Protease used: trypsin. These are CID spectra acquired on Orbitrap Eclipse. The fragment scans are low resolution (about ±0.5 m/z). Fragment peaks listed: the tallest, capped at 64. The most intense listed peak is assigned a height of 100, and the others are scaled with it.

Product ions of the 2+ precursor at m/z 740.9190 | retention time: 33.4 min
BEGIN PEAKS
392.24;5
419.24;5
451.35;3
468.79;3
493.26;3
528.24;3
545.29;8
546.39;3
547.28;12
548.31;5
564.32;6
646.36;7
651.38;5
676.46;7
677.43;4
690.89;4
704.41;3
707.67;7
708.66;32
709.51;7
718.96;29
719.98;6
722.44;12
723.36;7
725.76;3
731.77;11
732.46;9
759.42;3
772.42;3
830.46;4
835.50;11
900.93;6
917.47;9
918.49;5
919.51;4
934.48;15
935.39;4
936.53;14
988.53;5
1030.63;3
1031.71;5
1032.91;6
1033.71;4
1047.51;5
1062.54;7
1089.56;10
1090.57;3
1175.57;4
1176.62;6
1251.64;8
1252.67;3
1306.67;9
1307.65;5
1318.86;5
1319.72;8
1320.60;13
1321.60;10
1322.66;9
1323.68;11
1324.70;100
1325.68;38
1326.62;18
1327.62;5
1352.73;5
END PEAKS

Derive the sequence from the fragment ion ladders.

With a charge of 2+, the precursor at m/z 740.9190 amounts to 1479.823 Da as a neutral molecule.

y ladder, starting at 19.018 for water plus a proton, read from the C-terminus:
y? 545.29: +526.27 = a stretch of undetermined residues
y? 646.36: +101.07 = T
y? 759.42: +113.06 = L/I
y? 830.46: +71.04 = A
y? 917.47: +87.01 = S
y? 988.53: +71.06 = A
y? 1089.56: +101.03 = T
From the last y ion up to MH+: 391.27 = S with the terminal +304.21

Take a proton (1.007) as the start and read the b series from the N-terminus:
b1 392.24: +391.23 = S with the terminal +304.21
b2 493.26: +101.02 = T
b3 564.32: +71.06 = A
b4 651.38: +87.06 = S
b5 722.44: +71.06 = A
b6 835.50: +113.06 = L/I
b7 936.53: +101.03 = T
b? 1306.67: +370.14 = a stretch of undetermined residues
From the final b ion to the full peptide (MH+, water subtracted): 156.15 = R

The steps fix [TMTpro]-STASALT[370.14]R, where a mass stands for residues that they leave open. Each L may be isoleucine.

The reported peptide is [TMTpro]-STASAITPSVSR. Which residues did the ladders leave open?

370.14: PSVS, 370.185 by calculation
Total: 1479.822 Da calculated, 1479.823 Da from the precursor.

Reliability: 99%
Fragment matches: 545.29 y5, 646.36 y6, 759.42 y7, 830.46 y8, 917.47 y9, 988.53 y10, 1089.56 y11, 392.24 b1, 493.26 b2, 564.32 b3, 651.38 b4, 722.44 b5, 835.50 b6, 936.53 b7, 1306.67 b11, 528.24 y5-NH3, 547.28 b3-NH3, 704.41 b5-H2O, 731.77 precursor-H2O²⁺, 548.31 b3-NH3 M+1, 723.36 b5 M+1, 1090.57 y11 M+1, 1307.65 b11 M+1